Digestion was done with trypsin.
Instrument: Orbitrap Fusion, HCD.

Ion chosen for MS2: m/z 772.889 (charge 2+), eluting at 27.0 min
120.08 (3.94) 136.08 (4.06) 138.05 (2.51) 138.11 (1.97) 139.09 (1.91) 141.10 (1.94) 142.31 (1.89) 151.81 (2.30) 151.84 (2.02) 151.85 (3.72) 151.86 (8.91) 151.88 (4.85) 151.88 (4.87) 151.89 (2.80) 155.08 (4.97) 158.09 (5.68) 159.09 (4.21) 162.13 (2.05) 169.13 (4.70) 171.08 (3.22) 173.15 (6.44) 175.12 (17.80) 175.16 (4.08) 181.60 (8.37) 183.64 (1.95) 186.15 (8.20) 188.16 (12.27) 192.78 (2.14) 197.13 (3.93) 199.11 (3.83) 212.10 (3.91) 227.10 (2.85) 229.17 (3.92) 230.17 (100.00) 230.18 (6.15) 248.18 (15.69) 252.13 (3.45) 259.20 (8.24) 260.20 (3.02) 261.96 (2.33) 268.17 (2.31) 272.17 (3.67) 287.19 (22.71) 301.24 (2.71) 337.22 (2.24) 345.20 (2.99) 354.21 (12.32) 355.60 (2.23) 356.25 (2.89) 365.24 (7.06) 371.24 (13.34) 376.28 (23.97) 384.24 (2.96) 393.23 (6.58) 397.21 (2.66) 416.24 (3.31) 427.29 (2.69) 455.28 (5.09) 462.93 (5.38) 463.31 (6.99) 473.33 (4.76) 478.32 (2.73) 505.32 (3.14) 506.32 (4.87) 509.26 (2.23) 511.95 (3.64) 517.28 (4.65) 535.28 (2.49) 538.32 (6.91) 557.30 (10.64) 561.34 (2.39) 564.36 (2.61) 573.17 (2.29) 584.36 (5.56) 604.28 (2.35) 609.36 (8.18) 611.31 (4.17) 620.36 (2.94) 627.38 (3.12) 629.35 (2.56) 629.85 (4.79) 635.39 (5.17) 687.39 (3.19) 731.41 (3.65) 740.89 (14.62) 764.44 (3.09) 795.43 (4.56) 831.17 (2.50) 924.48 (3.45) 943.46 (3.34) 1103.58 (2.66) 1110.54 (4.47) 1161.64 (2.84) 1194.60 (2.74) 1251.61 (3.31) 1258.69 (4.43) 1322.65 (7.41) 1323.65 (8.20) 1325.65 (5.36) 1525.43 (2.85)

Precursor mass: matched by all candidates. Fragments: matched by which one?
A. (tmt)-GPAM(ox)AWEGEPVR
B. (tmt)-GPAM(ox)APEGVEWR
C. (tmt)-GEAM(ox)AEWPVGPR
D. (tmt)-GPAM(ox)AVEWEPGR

The answer is A, (tmt)-GPAM(ox)AWEGEPVR. Matched b and y fragment ions: 7 for A, 5 for B, 4 for C and 5 for D.

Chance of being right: 99%
Fragment ions: y1-NH3 158.09 | imm W 159.09 | y1 175.12 | intact tag 230.17 | a1 259.20 | b1 287.19 | y3-NH3 354.21 | a2 356.25 | y3 371.24 | b2 384.24 | a3 427.29 | b3 455.28 | b4-CH4SO 538.32 | y5 557.30 | b5-CH4SO 609.36 | precursor-CH4SO²⁺ 740.89 | b6-CH4SO 795.43 | b7-CH4SO 924.48 | y8 943.46 | b9-CH4SO 1110.54 | y11-CH4SO 1194.60